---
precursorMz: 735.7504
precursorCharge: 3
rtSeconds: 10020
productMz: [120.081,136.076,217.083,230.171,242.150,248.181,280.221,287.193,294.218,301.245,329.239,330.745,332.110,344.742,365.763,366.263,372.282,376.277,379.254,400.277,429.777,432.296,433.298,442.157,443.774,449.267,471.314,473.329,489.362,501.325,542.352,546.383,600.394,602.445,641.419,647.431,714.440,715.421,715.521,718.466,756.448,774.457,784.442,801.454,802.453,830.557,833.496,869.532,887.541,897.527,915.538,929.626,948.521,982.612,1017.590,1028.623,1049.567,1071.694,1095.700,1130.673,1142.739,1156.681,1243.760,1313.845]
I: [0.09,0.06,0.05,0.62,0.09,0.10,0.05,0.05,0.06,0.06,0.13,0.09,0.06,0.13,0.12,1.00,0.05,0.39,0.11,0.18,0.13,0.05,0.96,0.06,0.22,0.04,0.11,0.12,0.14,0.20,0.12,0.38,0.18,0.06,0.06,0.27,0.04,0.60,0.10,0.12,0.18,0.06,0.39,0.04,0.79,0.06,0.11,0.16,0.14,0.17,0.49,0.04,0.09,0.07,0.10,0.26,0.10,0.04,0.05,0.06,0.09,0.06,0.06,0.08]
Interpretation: (tmt)-GLTVDSILQTDDATLGK(tmt)
Confidence: 0.99
Competing matches: n/a
Mods: a TMT 6/10/11-plex tag on the N-terminus and a TMT 6/10/11-plex tag on K17
Formula: C90[13C]8H167N21[15N]2O33
Precursor error: -0.5 ppm
Matched intensity: 63%
Bond coverage: 16 of 16
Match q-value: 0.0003
Species: Homo sapiens
Fragment matches:
376.277,y1
433.298,y2
546.383,y3
647.431,y4
718.466,y5
833.496,y6
948.521,y7
1049.567,y8
287.193,b1
400.277,b2
501.325,b3
600.394,b4
715.421,b5
802.453,b6
915.538,b7
1028.623,b8
1156.681,b9
784.442,b6-H2O
897.527,b7-H2O
372.282,a2
473.329,a3
774.457,a6
887.541,a7
217.083,TD internal
242.150,LQ internal
332.110,TDD internal
230.171,intact tag
Apparently also in the isolation window: (tmt)-VAAAVDLIIK(tmt)/2 at m/z 735.99, with b3 471.314, y2 489.362, b4 542.352, y3 602.445, b5 641.419, b6 756.448, y5 830.557, b7 869.532, y6 929.626, b8 982.612, y8 1071.694, b9 1095.700, y9 1142.739

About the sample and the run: organism=Homo sapiens. Recorded for this sample: material: lung tissue; clinical group: never-smoker lung adenocarcinoma without EGFR or ALK alteration; extract: tryptic peptides, high-pH reversed-phase fraction, global proteome; fraction: 19. Cleavage enzyme: trypsin. MS2 spectra: HCD, acquired on Q Exactive.